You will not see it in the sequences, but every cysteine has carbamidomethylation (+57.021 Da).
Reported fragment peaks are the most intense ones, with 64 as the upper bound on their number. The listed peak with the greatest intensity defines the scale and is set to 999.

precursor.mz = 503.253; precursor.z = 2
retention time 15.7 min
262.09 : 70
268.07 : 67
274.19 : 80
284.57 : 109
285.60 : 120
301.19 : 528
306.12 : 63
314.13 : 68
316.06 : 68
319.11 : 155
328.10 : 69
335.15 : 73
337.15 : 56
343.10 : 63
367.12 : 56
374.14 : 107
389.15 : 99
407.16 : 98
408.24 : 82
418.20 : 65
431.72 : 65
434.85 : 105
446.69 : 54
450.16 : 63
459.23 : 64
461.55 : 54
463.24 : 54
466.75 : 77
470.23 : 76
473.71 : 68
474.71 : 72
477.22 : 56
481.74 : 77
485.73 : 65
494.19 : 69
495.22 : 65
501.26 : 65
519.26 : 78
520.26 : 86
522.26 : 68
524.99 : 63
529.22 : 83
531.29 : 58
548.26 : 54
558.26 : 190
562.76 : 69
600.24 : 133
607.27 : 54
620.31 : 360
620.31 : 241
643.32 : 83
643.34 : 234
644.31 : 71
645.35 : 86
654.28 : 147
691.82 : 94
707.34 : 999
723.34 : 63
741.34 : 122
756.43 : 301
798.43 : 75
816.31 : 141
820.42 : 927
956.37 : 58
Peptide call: GQLSTM(+15.99)APGK (almost certain)
Mods: oxidation on M6
Intensity explained: 44%
Bond coverage: 5 of 9
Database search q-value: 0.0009
Protein: Methyl-accepting chemotaxis protein (CCNA_00543, A0A0H3C4X3)
Location: 129-138
Species: Caulobacter vibrioides
Precursor neutral mass: 1004.491 Da
Order taken from the database: G1-Q2, M6-A7, P8-K10
Marked peaks: 301.19 -> y3, 407.16 -> int STM(+15.99)A, 470.23 -> b5-NH3, 519.26 -> y5, 620.31 -> y6, 643.34 -> y7-CH4SO, 707.34 -> y7, 756.43 -> y8-CH4SO, 820.42 -> y8

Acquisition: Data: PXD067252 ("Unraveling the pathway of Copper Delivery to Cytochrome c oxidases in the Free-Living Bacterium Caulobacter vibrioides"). Species of origin: Caulobacter vibrioides NA1000. The peptides come from proteins digested with trypsin. The mass spectrometer used for acquisition was timsTOF Pro.